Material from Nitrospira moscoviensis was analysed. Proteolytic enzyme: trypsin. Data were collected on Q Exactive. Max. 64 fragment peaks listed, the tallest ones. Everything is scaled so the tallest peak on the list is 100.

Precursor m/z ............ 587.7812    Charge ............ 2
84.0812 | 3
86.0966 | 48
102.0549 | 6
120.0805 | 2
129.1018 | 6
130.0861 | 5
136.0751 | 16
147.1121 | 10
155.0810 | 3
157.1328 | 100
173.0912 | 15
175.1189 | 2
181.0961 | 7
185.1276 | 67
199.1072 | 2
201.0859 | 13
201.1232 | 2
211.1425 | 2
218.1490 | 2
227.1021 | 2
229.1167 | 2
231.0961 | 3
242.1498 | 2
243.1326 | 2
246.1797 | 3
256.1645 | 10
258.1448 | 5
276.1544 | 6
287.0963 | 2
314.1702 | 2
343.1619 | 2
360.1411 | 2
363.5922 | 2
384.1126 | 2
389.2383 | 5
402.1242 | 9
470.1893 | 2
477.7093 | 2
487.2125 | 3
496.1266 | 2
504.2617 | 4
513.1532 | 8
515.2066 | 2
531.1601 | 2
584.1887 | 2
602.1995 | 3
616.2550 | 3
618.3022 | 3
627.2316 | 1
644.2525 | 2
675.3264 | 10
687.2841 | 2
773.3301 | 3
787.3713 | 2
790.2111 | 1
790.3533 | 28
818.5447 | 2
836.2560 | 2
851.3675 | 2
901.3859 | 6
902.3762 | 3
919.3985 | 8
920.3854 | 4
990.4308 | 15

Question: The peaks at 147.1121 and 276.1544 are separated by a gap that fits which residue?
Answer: Observed difference: 129.0423. Matching residue: glutamate (E). Residue mass: 129.0426.

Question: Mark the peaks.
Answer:
* 147.11 = y1
* 276.15 = y2
* 389.24 = y3
* 504.26 = y4
* 618.30 = y5
* 675.33 = y6
* 790.35 = y7
* 919.40 = y8
* 990.43 = y9
* 185.13 = b2
* 256.16 = b3
* 129.10 = y1-18
* 130.09 = y1-17
* 258.14 = y2-18
* 773.33 = y7-17
* 901.39 = y8-18
* 902.38 = y8-17
* 487.21 = y9-17(2+)
* 157.13 = a2
* 173.09 = internal AE-28
* 201.09 = internal AE
* 201.12 = internal DI-28
* 229.12 = internal DI
* 243.13 = internal IE
* 287.10 = internal N(deam)GN
* 314.17 = internal LAE
* 343.16 = internal NDI
* 402.12 = internal N(deam)GND
* 84.08 = immonium K-17
* 86.10 = immonium L/I
* 102.05 = immonium E

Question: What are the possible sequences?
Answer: ALAEN(deam)GNDIEK
Match probability: 99%